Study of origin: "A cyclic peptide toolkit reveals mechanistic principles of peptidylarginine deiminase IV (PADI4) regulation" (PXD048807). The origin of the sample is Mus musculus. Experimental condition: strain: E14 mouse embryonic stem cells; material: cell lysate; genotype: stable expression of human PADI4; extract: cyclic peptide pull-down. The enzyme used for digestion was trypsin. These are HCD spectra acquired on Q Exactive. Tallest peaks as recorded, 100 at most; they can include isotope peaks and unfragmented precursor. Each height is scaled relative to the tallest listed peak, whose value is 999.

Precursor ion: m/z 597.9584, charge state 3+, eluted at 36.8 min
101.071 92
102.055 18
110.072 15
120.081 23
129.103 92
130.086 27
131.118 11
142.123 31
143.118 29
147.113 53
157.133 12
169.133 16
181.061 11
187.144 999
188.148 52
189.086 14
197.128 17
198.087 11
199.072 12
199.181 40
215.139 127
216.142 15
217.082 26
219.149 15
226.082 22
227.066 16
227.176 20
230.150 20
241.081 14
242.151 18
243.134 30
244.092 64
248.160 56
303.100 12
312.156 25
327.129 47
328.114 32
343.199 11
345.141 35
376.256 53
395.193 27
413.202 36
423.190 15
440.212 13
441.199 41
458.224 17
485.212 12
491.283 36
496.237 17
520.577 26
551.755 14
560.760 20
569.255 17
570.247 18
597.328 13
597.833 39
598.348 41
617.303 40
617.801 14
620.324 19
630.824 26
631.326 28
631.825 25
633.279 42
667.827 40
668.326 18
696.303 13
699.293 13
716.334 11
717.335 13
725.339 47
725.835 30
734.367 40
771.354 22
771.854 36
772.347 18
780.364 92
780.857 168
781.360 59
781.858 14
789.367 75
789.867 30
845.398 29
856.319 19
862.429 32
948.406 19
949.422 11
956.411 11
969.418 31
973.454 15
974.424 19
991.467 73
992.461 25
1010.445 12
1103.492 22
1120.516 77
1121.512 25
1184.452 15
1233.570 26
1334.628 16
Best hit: TIQDTLEEQNEDKTK
Chance of being right: 99%
Modified residues: none; Chemical formula: C73H122N20O32; Explained intensity: 75%; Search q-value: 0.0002; Protein: DNA ligase 1 (Lig1, P37913); Position in protein: 132-146; Protein's organism: Mus musculus; Order taken from the database: T1-I2
Peak labels:
  101.071 Q immonium
  102.055 E immonium
  129.103 y1-H2O
  130.086 y1-NH3
  147.113 y1
  187.144 a2
  188.148 a2 13C
  189.086 int(DT-CO)
  197.128 b2-H2O
  199.072 int(DT-H2O)
  215.139 b2
  216.142 b2 13C
  217.082 int(DT)
  230.150 y2-H2O
  242.151 int(IQ)
  243.134 int(LE)
  244.092 int(QD)
  248.160 y2
  327.129 int(QDT-H2O)
  343.199 b3
  345.141 int(QDT)
  376.256 y3
  440.212 b4-H2O
  441.199 b4-NH3
  458.224 b4
  491.283 y4
  496.237 y8²⁺
  551.755 y9-H2O²⁺
  560.760 y9²⁺
  617.303 y10²⁺
  617.801 y10²⁺ 13C
  620.324 y5
  667.827 y11²⁺
  668.326 y11²⁺ 13C
  716.334 y12-H2O²⁺
  717.335 y6-NH3
  725.339 y12²⁺
  725.835 y12²⁺ 13C
  734.367 y6
  780.364 y13-H2O²⁺
  780.857 y13-NH3²⁺
  781.360 y13-NH3²⁺ 13C
  781.858 y13-NH3²⁺ 13C2
  789.367 y13²⁺
  789.867 y13²⁺ 13C
  845.398 y7-NH3
  862.429 y7
  973.454 y8-H2O
  991.467 y8
  1103.492 y9-NH3
  1120.516 y9
  1121.512 y9 13C